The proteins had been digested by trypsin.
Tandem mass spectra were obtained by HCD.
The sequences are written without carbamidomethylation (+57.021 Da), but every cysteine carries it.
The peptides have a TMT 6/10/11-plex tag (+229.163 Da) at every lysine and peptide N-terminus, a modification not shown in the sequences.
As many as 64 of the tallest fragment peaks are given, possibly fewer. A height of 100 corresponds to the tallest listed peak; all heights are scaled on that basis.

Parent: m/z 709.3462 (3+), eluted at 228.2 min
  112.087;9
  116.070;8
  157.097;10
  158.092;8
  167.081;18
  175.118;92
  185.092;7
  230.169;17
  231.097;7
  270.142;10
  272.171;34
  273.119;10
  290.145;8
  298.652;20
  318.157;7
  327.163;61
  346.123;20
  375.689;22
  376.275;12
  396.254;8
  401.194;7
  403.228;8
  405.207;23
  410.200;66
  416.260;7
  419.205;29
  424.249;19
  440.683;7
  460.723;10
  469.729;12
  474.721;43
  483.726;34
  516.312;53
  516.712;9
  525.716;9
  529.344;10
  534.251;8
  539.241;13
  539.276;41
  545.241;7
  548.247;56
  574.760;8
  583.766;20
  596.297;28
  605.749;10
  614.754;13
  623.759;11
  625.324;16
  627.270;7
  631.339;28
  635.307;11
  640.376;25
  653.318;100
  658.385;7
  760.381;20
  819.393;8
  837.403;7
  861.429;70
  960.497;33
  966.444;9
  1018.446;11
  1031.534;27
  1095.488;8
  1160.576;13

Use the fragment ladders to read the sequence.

A neutral mass of 2125.017 Da follows from the precursor at m/z 709.3462 with charge 3+.

With water plus a proton (19.018) as the starting point, the y ladder from the C-terminus reads:
y1 175.118: +156.100 = R
y2 290.145: +115.027 = D
y3 403.228: +113.083 = L/I
y4 516.312: +113.084 = L/I
y5 631.339: +115.027 = D
y6 760.381: +129.042 = E
y7 861.429: +101.048 = T
y8 960.497: +99.068 = V
y9 1031.534: +71.037 = A
y10 1160.576: +129.042 = E
Remaining mass between the last y ion and MH+: 965.45 = a gap (residues unknown)

The b ions, taken from the N-terminus, build up from a proton (1.007):
b2 424.249: +423.242 = a gap (could be G + H, after taking off the terminal +229.16, in either order)
b3 539.276: +115.027 = D
b4 596.297: +57.021 = G
b5 653.318: +57.021 = G
b7 837.403: +184.085 = a gap (could be P + S, in either order)
b8 966.444: +129.041 = E
b9 1095.488: +129.044 = E

From these steps alone: {423.242}DGG{184.085}EEAVTEDLLDR. Each L may be isoleucine.

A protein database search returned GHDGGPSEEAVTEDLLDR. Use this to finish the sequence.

423.242: (+229.16)-GH, 423.243 by calculation
184.085: PS, 184.085 by calculation
Total: 2125.013 Da calculated, 2125.017 Da from the precursor.

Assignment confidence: 0.99
Fragment assignments:
ion	m/z
b5	653.318
y1	175.118
y7	861.429
b7-H2O++	410.200
b5++	327.163
b9++	548.247
y4	516.312
b8-H2O++	474.721
b3	539.276
b8++	483.726
y8	960.497
b7++	419.205
y5	631.339
b4	596.297
y9	1031.534
b6++	375.689
internal SEE	346.123
b4++	298.652
y6	760.381
b10++	583.766
b2	424.249
internal PS-H2O	167.081
cleaved tag	230.169
a5	625.324
b9-H2O++	539.241
y10	1160.576
b5-H2O	635.307
y2-NH3	273.119
internal PS-CO	157.097
b3++	270.142
R-NH3 immonium	112.087
b8	966.444
b7-H2O	819.393
y1-NH3	158.092
a2	396.254
y3	403.228
b9	1095.488
y2	290.145
b10-H2O++	574.760
b7	837.403
b5-H2O++	318.157
internal PS	185.092
internal TE	231.097